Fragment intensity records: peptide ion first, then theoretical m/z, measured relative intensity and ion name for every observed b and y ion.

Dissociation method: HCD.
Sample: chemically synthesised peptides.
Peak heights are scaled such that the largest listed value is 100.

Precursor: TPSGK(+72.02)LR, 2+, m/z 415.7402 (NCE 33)
175.119,100% = y1
199.108,3% = b2
286.140,15% = b3
288.203,54% = y2
343.161,24% = b4
488.319,66% = y3

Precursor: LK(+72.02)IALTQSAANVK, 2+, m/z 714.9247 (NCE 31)
147.113,28% = y1
246.181,6% = y2
295.169,1% = y6^2
314.207,100% = b2
360.224,6% = y3
427.292,25% = b3
431.261,6% = y4
498.329,17% = b4
502.298,11% = y5
558.325,1% = y11^2
589.330,16% = y6
592.338,1% = b11^2
611.413,1% = b5
717.389,9% = y7
818.437,29% = y8
931.521,26% = y9
998.588,10% = b9
1002.558,31% = y10
1115.642,32% = y11
1183.668,1% = b11
1282.737,1% = b12
1315.758,1% = y12

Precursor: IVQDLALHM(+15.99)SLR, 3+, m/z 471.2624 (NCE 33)
175.119,54% = y1
213.160,11% = b2
288.203,100% = y2
330.168,7% = y5^2
375.235,9% = y3
386.710,5% = y6^2
422.229,6% = y7^2
522.270,13% = y4
536.284,5% = y9^2
600.314,7% = y10^2
649.848,5% = y11^2
659.329,18% = y5
772.413,12% = y6
843.451,14% = y7
956.535,4% = y8
1071.562,6% = y9